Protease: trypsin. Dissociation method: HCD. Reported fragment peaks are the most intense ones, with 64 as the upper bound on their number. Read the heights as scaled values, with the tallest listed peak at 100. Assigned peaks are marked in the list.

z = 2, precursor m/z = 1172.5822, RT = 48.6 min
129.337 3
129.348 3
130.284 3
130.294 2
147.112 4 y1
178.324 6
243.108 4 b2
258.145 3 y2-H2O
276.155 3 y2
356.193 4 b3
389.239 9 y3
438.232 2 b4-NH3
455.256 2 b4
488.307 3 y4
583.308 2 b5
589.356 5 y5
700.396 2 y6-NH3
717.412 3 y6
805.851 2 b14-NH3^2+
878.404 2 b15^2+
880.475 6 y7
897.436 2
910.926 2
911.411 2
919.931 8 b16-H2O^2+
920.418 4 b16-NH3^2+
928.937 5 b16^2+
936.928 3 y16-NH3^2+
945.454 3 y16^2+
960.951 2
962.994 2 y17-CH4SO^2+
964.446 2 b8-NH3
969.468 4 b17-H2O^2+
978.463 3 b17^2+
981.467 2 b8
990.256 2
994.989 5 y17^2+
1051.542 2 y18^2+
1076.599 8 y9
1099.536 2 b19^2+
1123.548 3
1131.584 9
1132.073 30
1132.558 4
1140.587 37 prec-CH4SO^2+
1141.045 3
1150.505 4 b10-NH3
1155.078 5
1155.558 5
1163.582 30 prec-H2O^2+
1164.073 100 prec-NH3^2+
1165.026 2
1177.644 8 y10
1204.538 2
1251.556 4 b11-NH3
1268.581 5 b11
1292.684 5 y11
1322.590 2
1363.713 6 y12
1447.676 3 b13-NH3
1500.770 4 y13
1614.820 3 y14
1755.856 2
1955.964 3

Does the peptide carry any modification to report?
Yes, record oxidation on M6.

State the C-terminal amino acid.
Lysine, i.e. K.

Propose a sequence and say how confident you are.
1) QNIVQM[+15.9949]NHADTPVYQTVIEK (0.99)

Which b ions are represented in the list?
b2, b3, b4, b5, b8, b11, b15, b16, b17 and b19.

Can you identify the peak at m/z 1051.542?
Ion y18^2+ is the peak at m/z 1051.542: the last 18 residues (IVQMNHADTPVYQTVIEK), charge 2+.